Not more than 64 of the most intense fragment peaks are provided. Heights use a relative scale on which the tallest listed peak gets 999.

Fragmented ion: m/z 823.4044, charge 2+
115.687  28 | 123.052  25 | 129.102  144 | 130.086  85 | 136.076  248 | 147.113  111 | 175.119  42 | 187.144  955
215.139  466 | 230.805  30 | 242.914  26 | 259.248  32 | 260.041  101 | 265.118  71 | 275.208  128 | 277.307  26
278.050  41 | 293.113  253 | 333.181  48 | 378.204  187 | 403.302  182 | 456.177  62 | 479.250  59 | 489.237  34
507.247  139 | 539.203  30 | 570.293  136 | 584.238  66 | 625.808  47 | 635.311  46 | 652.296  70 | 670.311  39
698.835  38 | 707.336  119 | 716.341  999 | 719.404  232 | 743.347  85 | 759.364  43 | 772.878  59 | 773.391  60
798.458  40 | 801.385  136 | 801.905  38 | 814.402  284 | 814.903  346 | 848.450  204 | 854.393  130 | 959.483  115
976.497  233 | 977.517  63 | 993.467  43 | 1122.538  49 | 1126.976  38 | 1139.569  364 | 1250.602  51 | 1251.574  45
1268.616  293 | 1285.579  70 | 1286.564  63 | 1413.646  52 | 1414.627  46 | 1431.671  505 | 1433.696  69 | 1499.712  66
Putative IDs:
* TIYEYQESNDKKK - firm, 99%
PTMs: none; Calculated mass: 1644.7995 Da; Precursor error: -3.2 ppm; Intensity explained: 84%; Species: Saccharomyces cerevisiae; Observed mass: 1644.794 Da; Order taken from the database: S8-D10
Explained peaks:
147.113	y1
275.208	y2
403.302	y3
719.404	y6
848.450	y7
976.497	y8
1139.569	y9
570.293	y9²⁺
1268.616	y10
1431.671	y11
716.341	y11²⁺
772.878	y12²⁺
215.139	b2
378.204	b3
507.247	b4
670.311	b5
1499.712	b12
129.102	y1-H2O
130.086	y1-NH3
959.483	y8-NH3
1122.538	y9-NH3
1250.602	y10-H2O
1251.574	y10-NH3
625.808	y10-H2O²⁺
1413.646	y11-H2O
1414.627	y11-NH3
707.336	y11-H2O²⁺
489.237	b4-H2O
652.296	b5-H2O
187.144	a2
479.250	a4
814.402	parent-H2O²⁺
814.903	parent-NH3²⁺
265.118	internal-YE-CO
293.113	internal-YE
456.177	internal-YEY
584.238	internal-YEYQ
136.076	immonium Y

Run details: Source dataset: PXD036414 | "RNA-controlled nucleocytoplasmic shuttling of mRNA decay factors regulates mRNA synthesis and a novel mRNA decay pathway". The sample derives from Saccharomyces cerevisiae. The study asks how nucleocytoplasmic shuttling of the yeast mRNA decay factor Xrn1, imported by the karyopherin Kap120 through two nuclear localization sequences, controls mRNA synthesis and decay. Proteomics runs profile the interactome of FLAG-tagged Xrn1 purified from yeast. Recorded for this sample: treatment: anti-FLAG pull-down (bait Xrn1-FLAG); extract: SDS-PAGE in-gel tryptic digest. Protease: trypsin. Measured on Q Exactive (HCD).